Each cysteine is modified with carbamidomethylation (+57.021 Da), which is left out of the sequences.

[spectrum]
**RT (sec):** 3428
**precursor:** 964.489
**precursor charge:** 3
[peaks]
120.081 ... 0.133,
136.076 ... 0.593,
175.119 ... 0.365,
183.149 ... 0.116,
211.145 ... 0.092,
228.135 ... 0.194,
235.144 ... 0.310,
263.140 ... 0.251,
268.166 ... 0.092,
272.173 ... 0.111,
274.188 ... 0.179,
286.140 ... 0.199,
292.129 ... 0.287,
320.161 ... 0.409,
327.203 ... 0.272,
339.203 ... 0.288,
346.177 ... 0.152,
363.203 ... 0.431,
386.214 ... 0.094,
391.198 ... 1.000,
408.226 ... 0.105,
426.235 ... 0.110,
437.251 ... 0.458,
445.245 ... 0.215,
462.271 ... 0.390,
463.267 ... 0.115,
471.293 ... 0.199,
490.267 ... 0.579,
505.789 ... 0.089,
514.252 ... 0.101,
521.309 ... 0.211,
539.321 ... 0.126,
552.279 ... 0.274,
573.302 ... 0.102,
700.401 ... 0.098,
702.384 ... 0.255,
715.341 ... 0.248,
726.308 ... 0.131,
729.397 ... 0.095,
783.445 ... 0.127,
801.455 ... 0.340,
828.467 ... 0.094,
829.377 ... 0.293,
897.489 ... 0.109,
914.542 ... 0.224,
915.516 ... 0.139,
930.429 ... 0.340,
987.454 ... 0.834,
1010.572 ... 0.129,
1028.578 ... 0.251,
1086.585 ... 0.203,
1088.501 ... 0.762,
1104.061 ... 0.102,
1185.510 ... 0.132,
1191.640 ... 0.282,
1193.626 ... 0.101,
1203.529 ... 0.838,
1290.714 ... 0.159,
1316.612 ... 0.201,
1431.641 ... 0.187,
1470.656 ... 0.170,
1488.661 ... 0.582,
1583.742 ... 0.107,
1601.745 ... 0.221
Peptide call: VYGAVPIGASIYVIGDLDTGTNYDYVR (prob. 99%)
PTMs: none; Molecular formula: C132H199N31O42; Share of listed intensity explained: 78%; Bond coverage: 22 of 26; Source protein: Gigaxonin (GAN, Q9H2C0); Protein's organism: Homo sapiens; Neutral mass: 2890.445 Da
Peak assignments: [(136.08, "immonium Y"), (175.12, "y1"), (183.15, "internal PI-CO"), (211.15, "internal PI"), (228.14, "internal GAV"), (235.14, "a2"), (263.14, "b2"), (268.17, "internal AVP"), (274.19, "y2"), (286.14, "internal IGD"), (292.13, "internal YGA"), (320.16, "b3"), (339.20, "internal PIGA"), (363.20, "a4"), (391.20, "b4"), (426.24, "internal PIGAS"), (437.25, "y3"), (462.27, "a5"), (490.27, "b5"), (539.32, "internal PIGASI"), (552.28, "y4"), (700.40, "b7"), (715.34, "y5"), (828.47, "b9"), (829.38, "y6"), (897.49, "b10-H2O"), (930.43, "y7"), (987.45, "y8"), (1010.57, "b11-H2O"), (1028.58, "b11"), (1088.50, "y9"), (1185.51, "y10-H2O"), (1191.64, "b12"), (1203.53, "y10"), (1290.71, "b13"), (1316.61, "y11"), (1431.64, "y12"), (1470.66, "y13-H2O"), (1488.66, "y13"), (1583.74, "y14-H2O"), (1601.75, "y14")]

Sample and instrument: Sample organism: Homo sapiens. The fragments were produced by HCD.